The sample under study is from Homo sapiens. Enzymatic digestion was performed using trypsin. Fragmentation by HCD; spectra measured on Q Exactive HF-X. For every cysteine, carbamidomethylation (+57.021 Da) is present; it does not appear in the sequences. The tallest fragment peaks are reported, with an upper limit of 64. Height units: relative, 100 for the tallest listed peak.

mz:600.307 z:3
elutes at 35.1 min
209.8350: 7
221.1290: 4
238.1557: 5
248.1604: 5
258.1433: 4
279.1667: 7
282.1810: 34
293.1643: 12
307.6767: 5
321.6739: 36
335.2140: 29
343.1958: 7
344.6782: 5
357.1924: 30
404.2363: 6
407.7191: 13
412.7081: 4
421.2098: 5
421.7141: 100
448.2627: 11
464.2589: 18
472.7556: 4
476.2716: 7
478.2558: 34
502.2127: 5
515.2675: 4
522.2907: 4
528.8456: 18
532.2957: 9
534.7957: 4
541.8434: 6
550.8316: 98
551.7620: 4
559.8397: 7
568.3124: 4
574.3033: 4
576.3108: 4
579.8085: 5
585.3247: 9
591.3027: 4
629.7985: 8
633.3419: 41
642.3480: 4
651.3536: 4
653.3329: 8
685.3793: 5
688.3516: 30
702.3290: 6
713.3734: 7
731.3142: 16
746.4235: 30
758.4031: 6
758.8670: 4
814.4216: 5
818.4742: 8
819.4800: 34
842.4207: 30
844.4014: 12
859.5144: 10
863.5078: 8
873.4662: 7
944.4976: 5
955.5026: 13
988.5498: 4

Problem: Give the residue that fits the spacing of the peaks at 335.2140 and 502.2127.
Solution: With a residue mass of 166.9984, serine (S) with phosphorylation matches the gap of 166.9987.

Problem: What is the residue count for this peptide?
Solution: A total of 16 residues.

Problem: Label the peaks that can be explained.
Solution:
y3+ +PGR[+6.0201] 335.2140
y4+ +S[+79.9663] 502.2127
y6+ +TQ 731.3142
y7+ +I 844.4014
b4+ 448.2627
b5+ +H 585.3247
b5++ 293.1643
b6+ +G 642.3480
b6++ 321.6739
b7+ +A 713.3734
b7++ 357.1924
b8+ +E 842.4207
b8++ 421.7141
b9+ +I 955.5026
b9++ 478.2558
b10++ +I 534.7957
y4-H3PO4+ 404.2363
y5-H3PO4+ 532.2957
y6-H3PO4+ 633.3419
y7-H3PO4+ 746.4235
y8-H3PO4+ 859.5144
y9-H3PO4+ 988.5498
b8-H2O++ 412.7081
b11-H2O++ 576.3108
a7+ 685.3793
a8+ 814.4216
int(ITQ) 343.1958

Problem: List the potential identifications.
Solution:
1) AR[+6.0201]VDHGAEIITQS[+79.9663]PGR[+6.0201] (0.99)

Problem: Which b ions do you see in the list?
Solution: b4, b5, b6, b7, b8, b9 and b10.

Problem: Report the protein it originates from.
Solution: Microtubule-associated protein 2 (MAP2, P11137), residues 1770 to 1785.

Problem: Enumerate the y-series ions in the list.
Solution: y3, y4, y6 and y7.

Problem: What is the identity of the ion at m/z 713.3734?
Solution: It is b7+ at m/z 713.3734: the first 7 residues (ARVDHGA), charge 1+.